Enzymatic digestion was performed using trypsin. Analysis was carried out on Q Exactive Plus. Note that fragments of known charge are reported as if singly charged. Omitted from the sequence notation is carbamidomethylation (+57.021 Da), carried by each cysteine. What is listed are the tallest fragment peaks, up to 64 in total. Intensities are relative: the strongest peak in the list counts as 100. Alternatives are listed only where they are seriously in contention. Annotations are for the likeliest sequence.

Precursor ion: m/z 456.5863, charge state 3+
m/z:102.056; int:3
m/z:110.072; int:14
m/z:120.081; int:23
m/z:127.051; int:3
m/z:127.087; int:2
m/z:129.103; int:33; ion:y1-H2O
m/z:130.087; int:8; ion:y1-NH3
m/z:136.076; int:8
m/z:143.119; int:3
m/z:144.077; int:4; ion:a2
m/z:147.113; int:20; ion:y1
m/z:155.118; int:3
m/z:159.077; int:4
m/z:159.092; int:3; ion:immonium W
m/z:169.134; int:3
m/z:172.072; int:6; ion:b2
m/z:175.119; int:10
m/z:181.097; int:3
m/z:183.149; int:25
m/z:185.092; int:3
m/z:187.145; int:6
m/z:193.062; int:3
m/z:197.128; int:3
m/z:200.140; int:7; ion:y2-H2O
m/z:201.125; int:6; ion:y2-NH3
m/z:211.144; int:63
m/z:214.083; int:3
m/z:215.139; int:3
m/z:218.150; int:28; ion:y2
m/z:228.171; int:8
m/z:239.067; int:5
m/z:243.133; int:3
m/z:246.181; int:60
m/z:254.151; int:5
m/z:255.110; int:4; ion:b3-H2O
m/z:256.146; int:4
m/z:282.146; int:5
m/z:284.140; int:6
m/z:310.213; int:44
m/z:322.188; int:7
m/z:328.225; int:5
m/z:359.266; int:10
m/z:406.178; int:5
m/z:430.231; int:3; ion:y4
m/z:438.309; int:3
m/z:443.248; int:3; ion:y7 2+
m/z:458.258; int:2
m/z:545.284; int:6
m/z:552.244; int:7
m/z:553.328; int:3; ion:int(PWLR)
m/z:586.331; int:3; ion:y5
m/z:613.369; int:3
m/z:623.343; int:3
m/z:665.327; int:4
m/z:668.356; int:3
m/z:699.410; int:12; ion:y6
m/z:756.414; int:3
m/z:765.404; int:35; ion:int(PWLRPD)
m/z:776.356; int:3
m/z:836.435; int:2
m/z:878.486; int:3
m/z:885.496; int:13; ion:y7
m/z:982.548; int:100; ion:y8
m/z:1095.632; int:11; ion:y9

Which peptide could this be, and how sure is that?
  NGTLPWLRPDAK [99%]

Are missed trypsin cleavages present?
No missed cleavages.

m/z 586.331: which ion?
That peak, m/z 586.331, is y5: the last 5 residues (RPDAK), charge 1+.

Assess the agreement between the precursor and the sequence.
The m/z should be 456.5859 in theory, so the error is +1.0 ppm.

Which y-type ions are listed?
y1, y2, y4, y5, y6, y7, y8 and y9.